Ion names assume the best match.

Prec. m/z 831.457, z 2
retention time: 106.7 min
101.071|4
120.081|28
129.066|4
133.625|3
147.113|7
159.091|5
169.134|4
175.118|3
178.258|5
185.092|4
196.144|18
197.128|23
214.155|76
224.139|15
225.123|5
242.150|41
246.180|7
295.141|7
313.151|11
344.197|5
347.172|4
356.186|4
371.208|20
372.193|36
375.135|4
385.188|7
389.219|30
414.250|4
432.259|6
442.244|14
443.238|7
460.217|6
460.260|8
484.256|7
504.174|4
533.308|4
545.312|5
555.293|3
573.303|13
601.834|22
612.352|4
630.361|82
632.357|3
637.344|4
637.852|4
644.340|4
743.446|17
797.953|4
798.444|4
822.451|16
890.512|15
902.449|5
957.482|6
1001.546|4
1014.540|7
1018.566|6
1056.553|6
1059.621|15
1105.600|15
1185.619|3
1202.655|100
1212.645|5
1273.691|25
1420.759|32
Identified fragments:
  147.113 y1 +K
  246.180 y2 +V
  432.259 y3 +W
  533.308 y4 +T
  630.361 y5 +P
  743.446 y6 +L
  890.512 y7 +F
  1018.566 y8 +Q
  1105.600 y9 +S
  1202.655 y10 +P
  601.834 y10^2
  1273.691 y11 +A
  637.344 y11^2
  1420.759 y12 +F
  242.150 b2 +QI
  389.219 b3 +F
  460.260 b4 +A
  644.340 b6 +PS
  414.250 y3-18
  612.352 y5-18
  1001.546 y8-17
  1185.619 y10-17
  224.139 b2-18
  225.123 b2-17
  371.208 b3-18
  372.193 b3-17
  442.244 b4-18
  902.449 b8-17
  1014.540 b9-18
  1212.645 b11-18
  101.071 a1
  214.155 a2
  822.451 precursor-18^2
  185.092 internal PS
  295.141 internal PSQ-18
  313.151 internal PSQ
  385.188 internal PTW
  460.217 internal PSQF
  484.256 internal PTWV
  573.303 internal PSQFL
  120.081 Imm-F
  159.091 Imm-W
Match: QIFAPSQFLPTWVK
Confidence in the match: 50%
Close rivals: QLFAPSQFLPTWVK (confidence 50%)
I/L variants: identical fragment masses.
Observed mass: 1660.899 Da

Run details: Experimental condition: organism: Saccharomyces cerevisiae. For digestion, trypsin was used. Peptide fragmentation: HCD.